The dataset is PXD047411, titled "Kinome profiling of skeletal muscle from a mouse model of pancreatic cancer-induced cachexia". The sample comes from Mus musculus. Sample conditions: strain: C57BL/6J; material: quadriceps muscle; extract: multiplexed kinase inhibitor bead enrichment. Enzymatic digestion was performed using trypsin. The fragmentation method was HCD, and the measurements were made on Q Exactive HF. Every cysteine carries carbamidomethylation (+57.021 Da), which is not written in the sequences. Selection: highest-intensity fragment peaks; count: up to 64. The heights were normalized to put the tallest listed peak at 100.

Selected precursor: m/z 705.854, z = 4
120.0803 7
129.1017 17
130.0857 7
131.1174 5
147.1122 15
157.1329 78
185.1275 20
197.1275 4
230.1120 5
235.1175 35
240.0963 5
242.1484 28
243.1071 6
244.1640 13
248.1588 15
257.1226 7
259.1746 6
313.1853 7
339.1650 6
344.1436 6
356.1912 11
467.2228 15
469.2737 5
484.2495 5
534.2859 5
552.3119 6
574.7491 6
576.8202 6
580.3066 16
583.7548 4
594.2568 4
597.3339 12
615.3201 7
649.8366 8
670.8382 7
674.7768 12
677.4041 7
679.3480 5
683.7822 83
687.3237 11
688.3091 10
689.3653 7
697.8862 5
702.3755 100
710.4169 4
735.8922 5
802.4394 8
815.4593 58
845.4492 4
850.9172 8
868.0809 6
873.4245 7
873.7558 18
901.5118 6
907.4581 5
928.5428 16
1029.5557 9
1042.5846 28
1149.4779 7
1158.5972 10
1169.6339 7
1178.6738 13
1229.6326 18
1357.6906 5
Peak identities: 157.1329 = a2, 185.1275 = b2, 1229.6326 = y11, 129.1017 = y1-H2O, 147.1122 = y1, 248.1588 = y2, 1158.5972 = y10, 1029.5557 = y9, 850.9172 = y15^2, 130.0857 = y1-NH3, 313.1853 = b3, 615.3201 = y11^2, 670.8382 = y12-NH3^2, 344.1436 = internal-LDD, 735.8922 = y13^2, 907.4581 = y16^2, 679.3480 = y12^2, 1357.6906 = y12
ID: ALQEAHQQTLDDLQAEED[Dehydrated]KVNTLTK [doubtful]; alternatively ALQEAHQQTLDDLQAEEDKVNT[Dehydrated]LTK [doubtful]; alternatively ALQEAHQQTLDDLQAEE[Dehydrated]DKVNTLTK [doubtful]
Observed mass: 2819.387 Da